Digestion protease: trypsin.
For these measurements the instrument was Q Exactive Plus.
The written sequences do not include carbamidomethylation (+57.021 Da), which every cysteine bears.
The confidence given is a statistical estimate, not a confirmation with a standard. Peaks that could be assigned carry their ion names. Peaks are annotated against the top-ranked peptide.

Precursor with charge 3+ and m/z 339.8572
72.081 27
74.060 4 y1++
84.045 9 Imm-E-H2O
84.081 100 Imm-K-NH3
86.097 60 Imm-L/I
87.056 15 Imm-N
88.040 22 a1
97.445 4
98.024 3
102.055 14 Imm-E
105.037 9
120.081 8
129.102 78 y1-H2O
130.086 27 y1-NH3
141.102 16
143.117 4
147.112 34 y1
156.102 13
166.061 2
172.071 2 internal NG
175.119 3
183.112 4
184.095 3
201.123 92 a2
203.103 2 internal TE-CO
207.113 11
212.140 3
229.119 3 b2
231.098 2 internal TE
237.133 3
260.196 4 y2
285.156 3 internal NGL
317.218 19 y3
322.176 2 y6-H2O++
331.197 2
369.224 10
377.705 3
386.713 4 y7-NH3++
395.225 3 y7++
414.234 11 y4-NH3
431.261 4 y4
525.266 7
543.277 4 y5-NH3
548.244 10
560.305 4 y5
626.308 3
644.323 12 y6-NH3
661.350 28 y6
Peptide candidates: {"DIKTENGLK": 0.99}
Calculated monoisotopic mass: 1016.5502 Da; Precursor error: -0.4 ppm; Cleavages seen: 7 of 8; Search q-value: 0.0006